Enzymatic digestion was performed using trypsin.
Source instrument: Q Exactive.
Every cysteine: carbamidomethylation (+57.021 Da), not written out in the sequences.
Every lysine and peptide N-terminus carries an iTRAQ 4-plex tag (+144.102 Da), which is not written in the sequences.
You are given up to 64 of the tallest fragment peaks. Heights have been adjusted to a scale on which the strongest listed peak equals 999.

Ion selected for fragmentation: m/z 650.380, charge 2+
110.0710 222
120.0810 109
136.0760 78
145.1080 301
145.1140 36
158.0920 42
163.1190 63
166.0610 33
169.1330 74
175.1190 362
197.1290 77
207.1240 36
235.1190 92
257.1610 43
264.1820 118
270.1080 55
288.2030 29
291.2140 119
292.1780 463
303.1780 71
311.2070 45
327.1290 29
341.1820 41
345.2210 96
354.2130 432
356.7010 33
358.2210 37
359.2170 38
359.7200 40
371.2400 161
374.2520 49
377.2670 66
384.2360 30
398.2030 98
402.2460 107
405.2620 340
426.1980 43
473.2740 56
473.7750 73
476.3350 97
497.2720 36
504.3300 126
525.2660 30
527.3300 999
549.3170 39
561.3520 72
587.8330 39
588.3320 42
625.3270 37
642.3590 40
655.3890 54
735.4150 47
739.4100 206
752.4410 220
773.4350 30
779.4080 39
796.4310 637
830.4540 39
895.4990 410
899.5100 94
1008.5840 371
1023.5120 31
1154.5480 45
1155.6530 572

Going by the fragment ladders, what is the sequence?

Precursor neutral mass is 1298.745 Da (m/z 650.380, charge state 2+).

The y series goes from the C-terminus, and its starting value is water plus a proton (19.018):
y1 175.1190: +156.1012 = R
y3 371.2400: +196.1210 = a gap (could be P + V, in either order)
y ion 527.3300: +156.0900 = a gap (could be R, or G + V, in either order)
y ion 642.3590: +115.0290 = D
y ion 739.4100: +97.0510 = P
y ion 796.4310: +57.0210 = G
y ion 895.4990: +99.0680 = V
y ion 1008.5840: +113.0850 = L/I
MH+ - last y ion: 291.17 = F with the terminal +144.10

b ions read from the N-terminal end; the starting point is a proton (1.007):
b1 292.1780: +291.1707 = F with the terminal +144.10
b2 405.2620: +113.0840 = L/I
b3 504.3300: +99.0680 = V
b4 561.3520: +57.0220 = G
b6 773.4350: +212.0830 = a gap (could be D + P, in either order)
b7 830.4540: +57.0190 = G

From b 830.4540, y 371.2400 and the neutral mass: 99.07 = V

Together the steps give FLVGPDGV{196.1210}R, with each open stretch written as its mass. Read L as L or I.

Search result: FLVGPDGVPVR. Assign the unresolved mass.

196.1210 Da is PV, whose residues add up to 196.121.
Total: 1298.747 Da calculated, 1298.745 Da from the precursor.

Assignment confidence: 99%
Ion assignments: 120.0810: Imm-F; 145.1080: cleaved tag; 158.0920: y1-NH3; 169.1330: internal VP-CO; 175.1190: y1; 197.1290: internal VP; 257.1610: y2-NH3; 264.1820: a1; 270.1080: internal GPD; 292.1780: b1; 327.1290: internal GPDG; 354.2130: y3-NH3; 371.2400: y3; 377.2670: a2; 405.2620: b2; 476.3350: a3; 504.3300: b3; 527.3300: y5; 561.3520: b4; 625.3270: y6-NH3; 642.3590: y6; 739.4100: y7; 773.4350: b6; 779.4080: y8-NH3; 796.4310: y8; 830.4540: b7; 895.4990: y9; 1008.5840: y10